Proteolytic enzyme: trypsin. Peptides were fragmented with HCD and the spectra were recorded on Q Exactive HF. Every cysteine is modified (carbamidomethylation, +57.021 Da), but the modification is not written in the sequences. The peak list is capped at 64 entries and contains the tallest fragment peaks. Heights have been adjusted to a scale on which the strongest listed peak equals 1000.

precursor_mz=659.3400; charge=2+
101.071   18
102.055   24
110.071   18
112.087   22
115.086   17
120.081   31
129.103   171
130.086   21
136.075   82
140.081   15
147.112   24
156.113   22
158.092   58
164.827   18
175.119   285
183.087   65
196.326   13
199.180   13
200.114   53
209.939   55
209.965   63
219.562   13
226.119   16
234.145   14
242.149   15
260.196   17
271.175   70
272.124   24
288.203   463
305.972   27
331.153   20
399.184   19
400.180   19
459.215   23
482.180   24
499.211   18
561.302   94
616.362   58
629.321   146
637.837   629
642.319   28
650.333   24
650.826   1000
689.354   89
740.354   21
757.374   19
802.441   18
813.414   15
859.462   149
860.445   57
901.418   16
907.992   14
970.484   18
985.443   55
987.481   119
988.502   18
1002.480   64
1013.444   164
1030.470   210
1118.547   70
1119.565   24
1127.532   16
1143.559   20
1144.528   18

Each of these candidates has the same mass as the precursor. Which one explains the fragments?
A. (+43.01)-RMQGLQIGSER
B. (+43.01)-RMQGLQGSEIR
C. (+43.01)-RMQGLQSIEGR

The answer is (+43.01)-RMQGLQGSEIR, option B. Matches (b and y ions) = 12 for A, 15 for B and 12 for C.

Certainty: 85%
Peaks accounted for:
175.12	y(1)
288.20	y(2)
561.30	y(5)
689.35	y(6)
802.44	y(7)
859.46	y(8)
1118.55	y(10)
200.11	b(1)
331.15	b(2)
459.22	b(3)
629.32	b(5)
757.37	b(6)
901.42	b(8)
1030.47	b(9)
1143.56	b(10)
158.09	y(1)-NH3
271.18	y(2)-NH3
970.48	y(9)-NH3
499.21	b(4)-NH3
740.35	b(6)-NH3
399.18	b(7)-NH3^2+
1013.44	b(9)-NH3
1002.48	a(9)
650.33	precursor-H2O^2+
650.83	precursor-NH3^2+
242.15	internal-LQ
101.07	imm(Q)
102.06	imm(E)
112.09	imm(R-NH3)